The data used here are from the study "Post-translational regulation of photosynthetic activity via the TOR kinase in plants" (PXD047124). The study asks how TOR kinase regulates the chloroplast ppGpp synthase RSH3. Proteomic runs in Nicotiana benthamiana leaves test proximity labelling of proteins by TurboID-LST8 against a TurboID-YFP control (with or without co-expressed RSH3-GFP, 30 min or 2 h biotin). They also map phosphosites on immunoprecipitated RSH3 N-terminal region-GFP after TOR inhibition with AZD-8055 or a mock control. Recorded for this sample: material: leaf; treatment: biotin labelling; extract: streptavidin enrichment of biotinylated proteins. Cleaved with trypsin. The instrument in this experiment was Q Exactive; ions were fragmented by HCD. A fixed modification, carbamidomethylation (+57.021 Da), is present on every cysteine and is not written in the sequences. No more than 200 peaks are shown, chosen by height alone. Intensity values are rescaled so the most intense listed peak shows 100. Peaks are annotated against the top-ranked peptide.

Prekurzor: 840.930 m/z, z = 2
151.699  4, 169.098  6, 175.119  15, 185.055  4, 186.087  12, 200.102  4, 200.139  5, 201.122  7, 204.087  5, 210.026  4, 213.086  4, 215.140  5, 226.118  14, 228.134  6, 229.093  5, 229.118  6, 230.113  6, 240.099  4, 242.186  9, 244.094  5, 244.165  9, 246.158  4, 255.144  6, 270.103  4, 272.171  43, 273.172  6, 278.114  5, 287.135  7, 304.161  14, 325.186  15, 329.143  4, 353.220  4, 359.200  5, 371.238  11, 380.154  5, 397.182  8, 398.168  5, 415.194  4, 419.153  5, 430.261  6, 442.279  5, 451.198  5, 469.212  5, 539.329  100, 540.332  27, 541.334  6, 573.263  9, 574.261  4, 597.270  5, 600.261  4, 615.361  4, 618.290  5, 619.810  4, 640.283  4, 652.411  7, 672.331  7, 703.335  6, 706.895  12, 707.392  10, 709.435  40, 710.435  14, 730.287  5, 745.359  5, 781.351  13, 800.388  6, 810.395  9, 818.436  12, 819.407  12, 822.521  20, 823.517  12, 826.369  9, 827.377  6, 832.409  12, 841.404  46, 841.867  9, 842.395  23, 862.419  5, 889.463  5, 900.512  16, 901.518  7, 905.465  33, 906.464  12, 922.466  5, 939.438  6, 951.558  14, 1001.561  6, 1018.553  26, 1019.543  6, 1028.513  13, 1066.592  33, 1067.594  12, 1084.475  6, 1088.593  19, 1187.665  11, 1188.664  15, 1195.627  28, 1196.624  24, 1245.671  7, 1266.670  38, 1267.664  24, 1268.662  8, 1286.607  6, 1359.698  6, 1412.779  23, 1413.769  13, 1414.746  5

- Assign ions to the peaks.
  {"175.119": "y1", "272.171": "y2", "371.238": "y3", "442.279": "y4", "539.329": "y5", "652.411": "y6", "709.435": "y7", "822.521": "y8", "951.558": "y9", "1066.592": "y10", "1195.627": "y11", "1266.670": "y12", "186.087": "b2", "287.135": "b3", "415.194": "b4", "730.287": "b7", "255.144": "y2-17", "270.103": "b3-17", "397.182": "b4-18", "398.168": "b4-17", "469.212": "b5-17", "597.270": "b6-18", "832.409": "parent-17^2+", "169.098": "int PA", "200.102": "int QA", "230.113": "int TQ", "329.143": "int QAE", "273.172": "y2 M+1", "540.332": "y5 M+1", "541.334": "y5 M+2", "710.435": "y7 M+1", "823.517": "y8 M+1", "1067.594": "y10 M+1", "1196.624": "y11 M+1", "1267.664": "y12 M+1", "1268.662": "y12 M+2"}

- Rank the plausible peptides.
  ANTQAEDELGLPAVPR (very high)

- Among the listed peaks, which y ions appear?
  y1, y2, y3, y4, y5, y6, y7, y8, y9, y10, y11 and y12.